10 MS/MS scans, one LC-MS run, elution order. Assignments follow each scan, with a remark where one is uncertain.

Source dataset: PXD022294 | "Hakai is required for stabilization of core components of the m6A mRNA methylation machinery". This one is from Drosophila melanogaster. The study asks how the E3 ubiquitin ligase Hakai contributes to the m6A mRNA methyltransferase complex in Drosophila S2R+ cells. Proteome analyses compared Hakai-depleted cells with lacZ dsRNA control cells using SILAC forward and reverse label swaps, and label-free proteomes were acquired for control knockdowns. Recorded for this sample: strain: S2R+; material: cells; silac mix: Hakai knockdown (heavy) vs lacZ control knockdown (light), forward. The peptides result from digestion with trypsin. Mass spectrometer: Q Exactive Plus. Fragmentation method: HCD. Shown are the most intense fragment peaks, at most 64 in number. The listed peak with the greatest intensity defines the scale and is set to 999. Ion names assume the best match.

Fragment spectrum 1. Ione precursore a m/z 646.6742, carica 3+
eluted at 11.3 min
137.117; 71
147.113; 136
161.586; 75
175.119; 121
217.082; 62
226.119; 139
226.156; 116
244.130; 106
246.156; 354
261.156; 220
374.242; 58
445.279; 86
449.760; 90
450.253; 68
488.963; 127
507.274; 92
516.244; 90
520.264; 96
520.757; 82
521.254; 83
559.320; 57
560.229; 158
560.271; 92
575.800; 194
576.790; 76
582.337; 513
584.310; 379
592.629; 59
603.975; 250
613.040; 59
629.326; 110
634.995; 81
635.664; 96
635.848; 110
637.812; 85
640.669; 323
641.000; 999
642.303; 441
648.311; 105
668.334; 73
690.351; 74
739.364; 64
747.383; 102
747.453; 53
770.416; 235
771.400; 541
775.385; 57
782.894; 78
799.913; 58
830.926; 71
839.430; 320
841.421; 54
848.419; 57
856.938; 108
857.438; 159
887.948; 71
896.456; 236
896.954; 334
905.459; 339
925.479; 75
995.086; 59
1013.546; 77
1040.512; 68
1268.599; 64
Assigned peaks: 147.113 [y1+]; 226.119 [b4-NH3++]; 226.156 [b2+]; 244.130 [y2-NH3+]; 261.156 [y2+]; 374.242 [y3+]; 445.279 [y4+]; 450.253 [y8++]; 507.274 [y9++]; 520.264 [b9++]; 559.320 [y5+]; 575.800 [b10-NH3++]; 584.310 [b10++]; 603.975 [y16+++]; 635.848 [y11++]; 640.669 [prec-H2O+++]; 641.000 [prec-NH3+++]; 668.334 [b6+]; 690.351 [b12++]; 747.383 [b13++]; 771.400 [y7+]; 782.894 [b14++]; 799.913 [y14++]; 830.926 [b15-NH3++]; 839.430 [b15++]; 848.419 [y15-NH3++]; 856.938 [y15++]; 857.438 [y15++ isotope]; 887.948 [b16-NH3++]; 896.456 [b16++]; 896.954 [y16-NH3++]; 905.459 [y16++]; 925.479 [b8+]; 1013.546 [y9+]
Rank 1: KPNQAEKENKPN(deam)NALNK
Est. probability: 65%
Also possible: KPNQAEKEN(deam)KPNNALNK (30%)
The site of the modification is ambiguous.

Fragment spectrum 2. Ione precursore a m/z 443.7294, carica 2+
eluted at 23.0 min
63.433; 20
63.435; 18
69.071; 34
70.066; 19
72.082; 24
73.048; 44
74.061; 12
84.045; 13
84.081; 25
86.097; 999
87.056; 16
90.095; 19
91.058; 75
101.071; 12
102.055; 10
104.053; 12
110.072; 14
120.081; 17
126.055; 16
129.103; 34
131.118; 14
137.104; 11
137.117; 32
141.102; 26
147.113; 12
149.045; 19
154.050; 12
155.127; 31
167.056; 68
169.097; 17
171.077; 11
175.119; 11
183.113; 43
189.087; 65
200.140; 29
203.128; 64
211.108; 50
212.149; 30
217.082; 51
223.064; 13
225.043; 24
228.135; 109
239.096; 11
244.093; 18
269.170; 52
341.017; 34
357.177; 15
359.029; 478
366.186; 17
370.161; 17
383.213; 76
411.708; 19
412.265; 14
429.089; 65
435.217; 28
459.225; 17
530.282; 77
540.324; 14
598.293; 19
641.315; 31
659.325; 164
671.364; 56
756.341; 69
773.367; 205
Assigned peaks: 84.045 [immonium E-H2O]; 86.097 [immonium L/I]; 87.056 [immonium N]; 102.055 [immonium E]; 120.081 [immonium F]; 137.117 [y1-H2O+]; 155.127 [y1+]; 200.140 [a2+]; 211.108 [b2-NH3+]; 212.149 [y2+]; 228.135 [b2+]; 244.093 [NE internal]; 269.170 [y3+]; 357.177 [b3+]; 366.186 [y4-NH3+]; 383.213 [y4+]; 435.217 [prec-NH3++]; 530.282 [y5+]; 641.315 [y6-H2O+]; 659.325 [y6+]; 756.341 [y7-NH3+]; 773.367 [y7+]
Rank 1: INEFNGGK(+8)
Est. probability: 99%
Calculated mass: 885.4436 Da | Residues the ladder does not order: none

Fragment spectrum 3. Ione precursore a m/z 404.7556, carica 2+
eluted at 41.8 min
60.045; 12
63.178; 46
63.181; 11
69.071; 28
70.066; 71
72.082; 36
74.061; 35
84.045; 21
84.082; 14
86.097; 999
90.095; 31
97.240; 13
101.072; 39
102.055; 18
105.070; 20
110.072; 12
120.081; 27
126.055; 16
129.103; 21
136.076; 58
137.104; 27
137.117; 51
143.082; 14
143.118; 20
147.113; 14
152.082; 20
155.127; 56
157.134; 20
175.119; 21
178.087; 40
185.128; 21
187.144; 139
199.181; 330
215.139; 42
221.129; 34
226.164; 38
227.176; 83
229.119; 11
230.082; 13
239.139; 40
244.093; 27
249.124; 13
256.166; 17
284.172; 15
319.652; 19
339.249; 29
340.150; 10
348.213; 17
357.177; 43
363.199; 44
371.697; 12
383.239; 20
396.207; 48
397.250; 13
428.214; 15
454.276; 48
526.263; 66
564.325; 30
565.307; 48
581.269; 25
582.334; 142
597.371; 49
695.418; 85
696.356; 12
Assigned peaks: 84.045 [immonium Q-NH3]; 86.097 [immonium L/I]; 101.072 [immonium Q]; 137.117 [y1-H2O+]; 155.127 [y1+]; 157.134 [IA-CO internal]; 185.128 [IA internal]; 199.181 [a2+]; 226.164 [y2+]; 227.176 [b2+]; 229.119 [DI internal]; 244.093 [QD internal]; 339.249 [y3+]; 348.213 [y6++]; 357.177 [LQD internal]; 428.214 [QDIA internal]; 454.276 [y4+]; 564.325 [y5-H2O+]; 565.307 [y5-NH3+]; 582.334 [y5+]; 695.418 [y6+]
Rank 1: ILQDIAK(+8)
Est. probability: 98%
Calculated mass: 807.4946 Da | Residues the ladder does not order: none

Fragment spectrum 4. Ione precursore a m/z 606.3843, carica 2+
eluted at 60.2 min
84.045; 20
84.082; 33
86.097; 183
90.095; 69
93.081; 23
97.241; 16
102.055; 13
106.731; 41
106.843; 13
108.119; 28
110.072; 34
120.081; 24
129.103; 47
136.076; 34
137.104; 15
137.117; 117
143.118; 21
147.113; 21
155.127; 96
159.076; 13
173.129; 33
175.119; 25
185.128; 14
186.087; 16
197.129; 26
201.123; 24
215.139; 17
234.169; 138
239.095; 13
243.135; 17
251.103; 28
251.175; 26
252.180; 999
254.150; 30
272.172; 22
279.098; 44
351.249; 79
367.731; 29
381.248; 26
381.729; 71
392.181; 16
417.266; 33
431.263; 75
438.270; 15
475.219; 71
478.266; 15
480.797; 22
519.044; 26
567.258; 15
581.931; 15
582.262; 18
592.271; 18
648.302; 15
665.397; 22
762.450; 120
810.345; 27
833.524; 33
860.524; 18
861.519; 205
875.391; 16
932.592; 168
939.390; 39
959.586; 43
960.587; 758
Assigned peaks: 86.097 [immonium L/I]; 137.117 [y1-H2O+]; 143.118 [a2+]; 155.127 [y1+]; 197.129 [VP internal]; 215.139 [IT internal]; 234.169 [y2-H2O+]; 252.180 [y2+]; 254.150 [b3-H2O+]; 351.249 [y3+]; 381.248 [ITR(+10) internal]; 381.729 [b7++]; 431.263 [b8++]; 438.270 [b4+]; 480.797 [b9++]; 762.450 [b7+]; 833.524 [a8+]; 861.519 [b8+]; 932.592 [a9+]; 960.587 [b9+]
Rank 1: GITR(+10)PNIVVPK(+8)
Est. probability: 98%
Calculated mass: 1210.7517 Da | Residues the ladder does not order: G1-R4, P5-I7

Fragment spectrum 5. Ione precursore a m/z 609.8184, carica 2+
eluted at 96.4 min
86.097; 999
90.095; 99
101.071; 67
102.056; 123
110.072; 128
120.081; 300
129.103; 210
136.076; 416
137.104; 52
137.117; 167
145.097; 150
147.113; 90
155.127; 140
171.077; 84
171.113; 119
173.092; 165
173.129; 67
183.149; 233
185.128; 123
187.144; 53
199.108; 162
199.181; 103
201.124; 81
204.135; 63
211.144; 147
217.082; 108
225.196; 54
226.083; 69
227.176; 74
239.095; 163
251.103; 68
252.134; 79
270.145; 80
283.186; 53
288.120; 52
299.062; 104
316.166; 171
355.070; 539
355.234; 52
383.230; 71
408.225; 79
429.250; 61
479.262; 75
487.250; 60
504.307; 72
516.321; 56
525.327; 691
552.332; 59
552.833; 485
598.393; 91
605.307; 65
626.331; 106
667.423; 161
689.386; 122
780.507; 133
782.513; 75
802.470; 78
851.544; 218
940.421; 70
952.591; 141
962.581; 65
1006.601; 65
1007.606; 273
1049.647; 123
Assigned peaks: 86.097 [immonium L/I]; 102.056 [immonium E]; 136.076 [immonium Y]; 185.128 [y1+]; 217.082 [b2+]; 288.120 [b3+]; 689.386 [y5+]; 802.470 [y6+]
Rank 1: TDAEIYVELR(+10)
Est. probability: 65%

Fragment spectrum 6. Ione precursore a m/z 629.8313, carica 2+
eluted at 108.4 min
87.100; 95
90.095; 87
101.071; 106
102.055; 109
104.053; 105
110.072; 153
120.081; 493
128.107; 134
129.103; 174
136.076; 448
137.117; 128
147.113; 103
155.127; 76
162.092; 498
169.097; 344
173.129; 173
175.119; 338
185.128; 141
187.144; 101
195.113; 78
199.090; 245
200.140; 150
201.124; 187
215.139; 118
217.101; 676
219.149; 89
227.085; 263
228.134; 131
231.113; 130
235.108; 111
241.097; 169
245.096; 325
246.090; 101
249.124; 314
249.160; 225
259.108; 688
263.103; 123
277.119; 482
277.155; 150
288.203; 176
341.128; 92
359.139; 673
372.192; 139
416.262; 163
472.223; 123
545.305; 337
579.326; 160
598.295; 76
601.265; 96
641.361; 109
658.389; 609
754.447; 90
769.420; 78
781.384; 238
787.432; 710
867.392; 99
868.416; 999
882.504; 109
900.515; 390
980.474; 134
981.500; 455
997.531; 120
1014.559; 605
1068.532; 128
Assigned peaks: 101.071 [immonium Q]; 102.055 [immonium E]; 104.053 [immonium M]; 175.119 [y1+]; 217.101 [a2+]; 227.085 [b2-H2O+]; 245.096 [b2+]; 288.203 [y2+]; 341.128 [b3-H2O+]; 359.139 [b3+]; 416.262 [y3+]; 472.223 [b4+]; 545.305 [y4+]; 601.265 [b5+]; 641.361 [y5-NH3+]; 658.389 [y5+]; 769.420 [y6-H2O+]; 787.432 [y6+]; 882.504 [y7-H2O+]; 900.515 [y7+]; 997.531 [y8-NH3+]; 1014.559 [y8+]
Rank 1: (ac)-AMNLEIEQLR
Est. probability: 85%
Calculated mass: 1257.6387 Da | Residues the ladder does not order: A1-M2

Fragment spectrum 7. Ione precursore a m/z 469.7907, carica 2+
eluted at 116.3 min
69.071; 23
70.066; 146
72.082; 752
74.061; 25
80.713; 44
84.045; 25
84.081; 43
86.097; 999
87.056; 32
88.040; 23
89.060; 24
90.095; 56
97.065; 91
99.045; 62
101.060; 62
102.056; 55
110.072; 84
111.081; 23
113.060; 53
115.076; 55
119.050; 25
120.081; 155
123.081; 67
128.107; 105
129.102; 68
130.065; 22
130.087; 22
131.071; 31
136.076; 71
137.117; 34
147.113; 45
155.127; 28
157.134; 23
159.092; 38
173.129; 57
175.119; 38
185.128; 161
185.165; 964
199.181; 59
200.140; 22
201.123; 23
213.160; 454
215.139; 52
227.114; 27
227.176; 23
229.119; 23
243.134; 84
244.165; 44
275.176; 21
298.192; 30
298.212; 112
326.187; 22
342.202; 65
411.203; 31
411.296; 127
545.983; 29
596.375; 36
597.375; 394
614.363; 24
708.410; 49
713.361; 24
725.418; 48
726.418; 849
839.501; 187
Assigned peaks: 72.082 [immonium V]; 84.045 [immonium E-H2O]; 86.097 [immonium L/I]; 102.056 [immonium E]; 159.092 [immonium W]; 185.128 [y1+]; 185.165 [a2+]; 199.181 [IL-CO internal]; 213.160 [b2+]; 215.139 [LE-CO internal]; 227.176 [IL internal]; 243.134 [LE internal]; 298.212 [y2+]; 342.202 [b3+]; 411.296 [y3+]; 597.375 [y4+]; 708.410 [y5-H2O+]; 726.418 [y5+]; 839.501 [y6+]
Rank 1: VLEWILR(+10)
Est. probability: 99%
Calculated mass: 937.5625 Da | Residues the ladder does not order: none

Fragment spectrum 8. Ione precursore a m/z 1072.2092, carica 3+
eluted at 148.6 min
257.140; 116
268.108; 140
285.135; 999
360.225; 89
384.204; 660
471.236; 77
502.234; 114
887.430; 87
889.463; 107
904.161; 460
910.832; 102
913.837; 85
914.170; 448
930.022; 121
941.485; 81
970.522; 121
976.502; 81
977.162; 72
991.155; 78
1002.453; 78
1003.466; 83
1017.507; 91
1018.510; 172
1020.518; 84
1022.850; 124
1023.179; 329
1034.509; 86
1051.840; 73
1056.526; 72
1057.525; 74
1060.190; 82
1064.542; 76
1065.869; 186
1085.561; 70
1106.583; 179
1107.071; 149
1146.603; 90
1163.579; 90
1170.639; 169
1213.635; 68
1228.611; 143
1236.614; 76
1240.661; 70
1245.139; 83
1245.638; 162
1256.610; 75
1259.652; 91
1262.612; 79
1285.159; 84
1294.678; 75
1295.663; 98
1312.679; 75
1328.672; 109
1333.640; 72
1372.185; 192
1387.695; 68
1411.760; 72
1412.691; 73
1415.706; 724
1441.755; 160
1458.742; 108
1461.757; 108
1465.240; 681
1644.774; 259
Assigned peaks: 257.140 [a2+]; 285.135 [b2+]; 360.225 [y3+]; 384.204 [b3+]; 471.236 [b4+]; 887.430 [b8+]; 889.463 [y8+]; 976.502 [y17++]; 977.162 [y26+++]; 1002.453 [b9+]; 1018.510 [y9+]; 1022.850 [y27+++]; 1023.179 [y27+++ isotope]; 1034.509 [b18++]; 1065.869 [prec-H2O+++]; 1106.583 [y19++]; 1146.603 [y10+]; 1228.611 [y21++]; 1262.612 [b11+]; 1285.159 [y22++]; 1328.672 [y23++]; 1333.640 [b12+]; 1372.185 [y24++]; 1415.706 [y25++]; 1465.240 [y26++]
Rank 1: FHVSSSLEDFIAKYENSLKEGETLENVK at M+1
Est. probability: 99%
Calculated mass: 3212.5877 Da | Residues the ladder does not order: F10-I11, K13-L18, G21-E25, N26-K28

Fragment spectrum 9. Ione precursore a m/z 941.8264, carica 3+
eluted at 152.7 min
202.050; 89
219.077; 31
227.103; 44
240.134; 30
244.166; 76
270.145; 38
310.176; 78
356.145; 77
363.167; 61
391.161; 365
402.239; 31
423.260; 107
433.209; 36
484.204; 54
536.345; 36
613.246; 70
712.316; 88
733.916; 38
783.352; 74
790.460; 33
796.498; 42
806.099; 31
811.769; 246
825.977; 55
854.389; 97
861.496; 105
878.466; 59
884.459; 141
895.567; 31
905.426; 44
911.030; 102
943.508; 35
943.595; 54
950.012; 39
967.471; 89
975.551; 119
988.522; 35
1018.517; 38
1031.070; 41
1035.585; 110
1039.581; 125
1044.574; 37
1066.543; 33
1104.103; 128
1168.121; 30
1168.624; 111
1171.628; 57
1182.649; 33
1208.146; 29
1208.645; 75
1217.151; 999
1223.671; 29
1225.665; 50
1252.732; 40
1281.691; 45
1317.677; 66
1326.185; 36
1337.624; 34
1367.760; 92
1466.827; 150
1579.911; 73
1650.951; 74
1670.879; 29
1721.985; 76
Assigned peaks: 227.103 [PE internal]; 310.176 [y2+]; 356.145 [PEE internal]; 363.167 [a3+]; 391.161 [b3+]; 423.260 [y3+]; 484.204 [PEEQ internal]; 536.345 [y4+]; 613.246 [PEEQE internal]; 712.316 [PEEQEV internal]; 733.916 [y12++]; 790.460 [y13++]; 796.498 [y6+]; 811.769 [y21+++]; 825.977 [y14++]; 861.496 [y15++]; 884.459 [y22+++]; 895.567 [y7+]; 911.030 [y16++]; 975.551 [y17++]; 1031.070 [y18-NH3++]; 1039.581 [y18++]; 1104.103 [y19++]; 1168.624 [y20++]; 1208.146 [y21-H2O++]; 1208.645 [y21-NH3++]; 1217.151 [y21++]; 1252.732 [y10+]; 1317.677 [y22-NH3++]; 1326.185 [y22++]; 1367.760 [y11+]; 1466.827 [y12+]; 1579.911 [y13+]; 1650.951 [y14+]; 1721.985 [y15+]
Rank 1: TAW(diox)PEEQEVAAIVDNDKVFLILYK
Est. probability: 90%
Calculated mass: 2822.4378 Da | Residues the ladder does not order: T1-A2, N15-K17, F19-L20, Y23-K24

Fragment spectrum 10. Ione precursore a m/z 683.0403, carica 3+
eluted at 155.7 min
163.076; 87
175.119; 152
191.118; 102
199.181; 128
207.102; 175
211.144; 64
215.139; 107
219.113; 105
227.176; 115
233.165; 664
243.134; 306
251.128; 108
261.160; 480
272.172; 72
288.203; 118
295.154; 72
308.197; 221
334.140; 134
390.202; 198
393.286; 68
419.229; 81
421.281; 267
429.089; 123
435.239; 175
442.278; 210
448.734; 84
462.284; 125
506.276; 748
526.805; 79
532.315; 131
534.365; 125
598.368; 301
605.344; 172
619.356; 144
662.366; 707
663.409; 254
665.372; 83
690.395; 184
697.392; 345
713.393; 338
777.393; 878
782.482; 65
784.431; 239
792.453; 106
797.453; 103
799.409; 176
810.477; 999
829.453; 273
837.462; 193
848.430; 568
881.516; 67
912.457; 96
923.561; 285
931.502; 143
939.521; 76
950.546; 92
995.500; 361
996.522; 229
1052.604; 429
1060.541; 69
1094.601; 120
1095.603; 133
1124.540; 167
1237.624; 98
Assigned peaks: 175.119 [y1+]; 191.118 [FA-CO internal]; 199.181 [LI-CO internal]; 211.144 [PL internal]; 215.139 [LE-CO internal]; 219.113 [FA internal]; 227.176 [LI internal]; 233.165 [a2+]; 243.134 [LE internal]; 261.160 [b2+]; 288.203 [y2+]; 308.197 [PPL internal]; 334.140 [FAD internal]; 390.202 [b3+]; 421.281 [PPLI internal]; 435.239 [y3+]; 442.278 [y4-CH4SO+]; 506.276 [y4+]; 534.365 [PPLIL internal]; 598.368 [y6-CH4SO+]; 605.344 [y5+]; 662.366 [y6+]; 663.409 [PPLILQ(deam) internal]; 697.392 [b6+]; 713.393 [y7-CH4SO+]; 777.393 [y7+]; 782.482 [a7+]; 784.431 [y8-CH4SO+]; 797.453 [y15-CH4SO++]; 810.477 [b7+]; 829.453 [y15++]; 848.430 [y8+]; 923.561 [b8+]; 931.502 [y9-CH4SO+]; 995.500 [y9+]; 1052.604 [b9+]; 1060.541 [y10-CH4SO+]; 1124.540 [y10+]; 1237.624 [y11+]
Rank 1: FLEPPLILQ(deam)FADGVAM(ox)LR
Est. probability: 99%
Calculated mass: 2046.0860 Da | Residues the ladder does not order: F1-L2, P4-L6